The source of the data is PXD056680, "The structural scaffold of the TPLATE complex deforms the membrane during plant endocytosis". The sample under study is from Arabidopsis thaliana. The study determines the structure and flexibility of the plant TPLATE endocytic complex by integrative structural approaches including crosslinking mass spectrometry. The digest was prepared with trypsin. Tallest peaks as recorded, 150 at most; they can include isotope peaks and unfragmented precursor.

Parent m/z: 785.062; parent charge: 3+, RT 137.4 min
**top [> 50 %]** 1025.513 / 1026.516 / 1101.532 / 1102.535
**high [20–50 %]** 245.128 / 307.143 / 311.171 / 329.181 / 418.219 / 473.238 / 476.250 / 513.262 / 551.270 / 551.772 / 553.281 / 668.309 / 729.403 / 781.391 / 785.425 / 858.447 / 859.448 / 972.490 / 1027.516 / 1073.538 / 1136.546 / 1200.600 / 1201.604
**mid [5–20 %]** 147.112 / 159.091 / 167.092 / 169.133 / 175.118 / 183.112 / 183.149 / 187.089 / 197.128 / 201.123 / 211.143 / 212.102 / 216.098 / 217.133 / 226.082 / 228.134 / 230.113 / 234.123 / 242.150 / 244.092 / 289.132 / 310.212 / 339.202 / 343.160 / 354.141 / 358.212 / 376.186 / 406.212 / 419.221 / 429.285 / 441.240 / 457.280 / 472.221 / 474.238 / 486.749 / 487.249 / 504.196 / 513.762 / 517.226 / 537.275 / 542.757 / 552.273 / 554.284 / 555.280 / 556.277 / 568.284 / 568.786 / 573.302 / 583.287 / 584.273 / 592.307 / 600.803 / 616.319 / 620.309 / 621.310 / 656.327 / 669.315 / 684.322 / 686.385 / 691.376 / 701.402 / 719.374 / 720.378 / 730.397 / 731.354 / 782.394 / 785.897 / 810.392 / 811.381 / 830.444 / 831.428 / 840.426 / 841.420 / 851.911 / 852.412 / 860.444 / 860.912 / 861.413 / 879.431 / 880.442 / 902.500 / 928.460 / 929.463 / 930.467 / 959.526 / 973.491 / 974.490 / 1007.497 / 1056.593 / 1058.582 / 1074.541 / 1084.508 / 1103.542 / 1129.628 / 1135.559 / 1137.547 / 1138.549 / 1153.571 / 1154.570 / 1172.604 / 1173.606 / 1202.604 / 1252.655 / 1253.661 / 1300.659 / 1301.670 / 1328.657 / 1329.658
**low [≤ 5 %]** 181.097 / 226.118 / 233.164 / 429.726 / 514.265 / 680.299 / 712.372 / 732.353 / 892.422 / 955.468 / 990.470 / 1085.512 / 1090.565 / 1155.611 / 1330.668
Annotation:
147.11	y1+ +K
307.14	y2+ +C[Carbamidomethyl]
406.21	y3+ +V
553.28	y4+ +F
668.31	y5+ +D
781.39	y6+ +L
928.46	y7+ +F
1025.51	y8+ +P
513.26	y8++
1153.57	y9+ +Q
418.22	b3+ +NFR
616.32	b5+ +PT
729.40	b6+ +L
858.45	b7+ +E
429.73	b7++
972.49	b8+ +N
486.75	b8++
1101.53	b9+ +E
551.27	b9++
1200.60	b10+ +V
600.80	b10++
1328.66	b11+ +Q
289.13	y2-H2O+
1007.50	y8-H2O+
1135.56	y9-H2O+
1136.55	y9-NH3+
568.28	y9-H2O++
860.91	y14-NH3++
712.37	b6-NH3+
955.47	b8-NH3+
1084.51	b9-NH3+
542.76	b9-NH3++
234.12	a2+
1073.54	a9+
1172.60	a10+
1300.66	a11+
216.10	int(EN-CO)
217.13	int(PF-CO)
226.08	int(EN-H2O)
226.12	int(QP)
228.13	int(VQ)
244.09	int(EN)
245.13	int(PF)
343.16	int(NEV)
358.21	int(PFL)
376.19	int(FLD)
473.24	int(PFLD)
555.28	int(PTLEN)
620.31	int(PFLDF)
684.32	int(PTLENE)
719.37	int(PFLDFV)
419.22	b3+ iso1
474.24	int(PFLD) iso1
487.25	b8++ iso1
513.76	y8++ iso1
514.27	y8++ iso2
551.77	b9++ iso1
552.27	b9++ iso2
554.28	y4+ iso1
568.79	y9-H2O++ iso1
621.31	int(PFLDF) iso1
669.32	y5+ iso1
720.38	int(PFLDFV) iso1
782.39	y6+ iso1
859.45	b7+ iso1
860.44	b7+ iso2
861.41	y14-NH3++ iso1
929.46	y7+ iso1
930.47	y7+ iso2
973.49	b8+ iso1
974.49	b8+ iso2
1026.52	y8+ iso1
1027.52	y8+ iso2
1074.54	a9+ iso1
1085.51	b9-NH3+ iso1
1102.54	b9+ iso1
1103.54	b9+ iso2
1137.55	y9-NH3+ iso1
1138.55	y9-NH3+ iso2
1154.57	y9+ iso1
1173.61	a10+ iso1
1201.60	b10+ iso1
1202.60	b10+ iso2
1301.67	a11+ iso1
1329.66	b11+ iso1
1330.67	b11+ iso2
Possible sequences: {"NFRPTLENEVQPFLDFVC[Carbamidomethyl]K": "near certain"}
Calculated monoisotopic mass: 2352.1573 Da; Bond coverage: 15 of 18; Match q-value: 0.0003; Residues the ladder does not order: N1-R3, P4-T5